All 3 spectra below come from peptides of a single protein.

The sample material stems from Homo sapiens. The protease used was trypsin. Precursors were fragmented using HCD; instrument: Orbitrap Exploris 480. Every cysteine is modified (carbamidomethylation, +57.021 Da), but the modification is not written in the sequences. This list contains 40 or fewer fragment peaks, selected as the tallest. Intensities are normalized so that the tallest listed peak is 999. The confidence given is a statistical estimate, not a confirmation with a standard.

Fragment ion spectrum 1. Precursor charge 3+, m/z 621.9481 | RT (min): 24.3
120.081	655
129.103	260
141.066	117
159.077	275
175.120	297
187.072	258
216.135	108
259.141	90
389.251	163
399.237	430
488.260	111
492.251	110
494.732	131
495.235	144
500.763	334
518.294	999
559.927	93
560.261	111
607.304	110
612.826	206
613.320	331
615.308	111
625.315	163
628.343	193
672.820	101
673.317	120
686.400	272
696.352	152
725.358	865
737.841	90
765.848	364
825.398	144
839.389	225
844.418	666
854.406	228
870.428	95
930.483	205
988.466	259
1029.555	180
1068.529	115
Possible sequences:
- GEFGEDQIYEAHQQGR | 0.99
Peaks accounted for: immonium F 120.08, a(2) 159.08, y(1) 175.12, b(2) 187.07, y(4) 488.26, y(8)++ 494.73, y(8)++ isotope 495.24, y(14)+++ 559.93, y(14)+++ isotope 560.26, y(10)++ 615.31, y(5) 625.32, y(11)++ 672.82, y(11)++ isotope 673.32, y(6) 696.35, y(13)++ 765.85, y(7) 825.40, y(14)++ 839.39, y(8) 988.47

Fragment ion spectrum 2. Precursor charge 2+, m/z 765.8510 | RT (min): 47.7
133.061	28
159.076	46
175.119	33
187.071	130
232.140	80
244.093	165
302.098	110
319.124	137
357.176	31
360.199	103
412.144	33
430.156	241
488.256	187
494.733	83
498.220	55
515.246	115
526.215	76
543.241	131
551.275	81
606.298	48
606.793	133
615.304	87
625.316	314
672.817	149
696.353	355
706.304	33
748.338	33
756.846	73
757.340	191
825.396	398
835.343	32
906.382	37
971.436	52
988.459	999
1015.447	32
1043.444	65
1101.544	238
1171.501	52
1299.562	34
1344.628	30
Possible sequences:
- GEDQIYEAHQQGR | 0.99
Peaks accounted for: a(2) 159.08, y(1) 175.12, b(2) 187.07, y(2) 232.14, int(DQ) 244.09, b(3) 302.10, int(DQI) 357.18, y(3) 360.20, b(4)-H2O 412.14, b(4) 430.16, y(4) 488.26, y(8)++ 494.73, a(5) 515.25, b(5)-NH3 526.22, b(5) 543.24, y(9)++ 551.28, y(10)-H2O++ 606.30, y(10)-NH3++ 606.79, y(10)++ 615.30, y(5) 625.32, y(11)++ 672.82, y(6) 696.35, b(6) 706.30, precursor-H2O++ 756.85, precursor-NH3++ 757.34, y(7) 825.40, b(7) 835.34, b(8) 906.38, y(8)-NH3 971.44, y(8) 988.46, a(9) 1015.45, b(9) 1043.44, y(9) 1101.54, b(10) 1171.50, b(11) 1299.56, y(11) 1344.63

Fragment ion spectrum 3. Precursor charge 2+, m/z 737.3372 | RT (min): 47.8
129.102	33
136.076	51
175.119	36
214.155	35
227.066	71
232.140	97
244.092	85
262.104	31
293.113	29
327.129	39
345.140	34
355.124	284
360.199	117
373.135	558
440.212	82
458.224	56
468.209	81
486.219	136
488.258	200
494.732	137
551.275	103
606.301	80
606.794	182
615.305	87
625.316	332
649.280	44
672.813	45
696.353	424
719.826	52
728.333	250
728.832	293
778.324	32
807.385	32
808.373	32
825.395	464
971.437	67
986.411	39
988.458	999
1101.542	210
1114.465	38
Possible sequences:
- EDQIYEAHQQGR | 0.99
Peaks accounted for: immonium Y 136.08, y(1) 175.12, b(2)-H2O 227.07, y(2) 232.14, int(DQ) 244.09, int(YE) 293.11, a(3) 345.14, b(3)-H2O 355.12, y(3) 360.20, b(3) 373.14, a(4) 458.22, b(4)-H2O 468.21, b(4) 486.22, y(4) 488.26, y(8)++ 494.73, y(9)++ 551.28, y(10)-H2O++ 606.30, y(10)-NH3++ 606.79, y(10)++ 615.31, y(5) 625.32, b(5) 649.28, y(11)++ 672.81, y(6) 696.35, precursor-H2O++ 728.33, precursor-NH3++ 728.83, b(6) 778.32, y(7)-H2O 807.39, y(7)-NH3 808.37, y(7) 825.40, y(8)-NH3 971.44, b(8) 986.41, y(8) 988.46, y(9) 1101.54

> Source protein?
Marginal zone B- and B1-cell-specific protein (MZB1, Q8WU39).

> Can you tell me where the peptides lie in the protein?
GEFGEDQIYEAHQQGR (148-163), GEDQIYEAHQQGR (151-163), EDQIYEAHQQGR (152-163).

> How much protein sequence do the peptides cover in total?
The coverage comes to 16 of 189 residues, or 8%.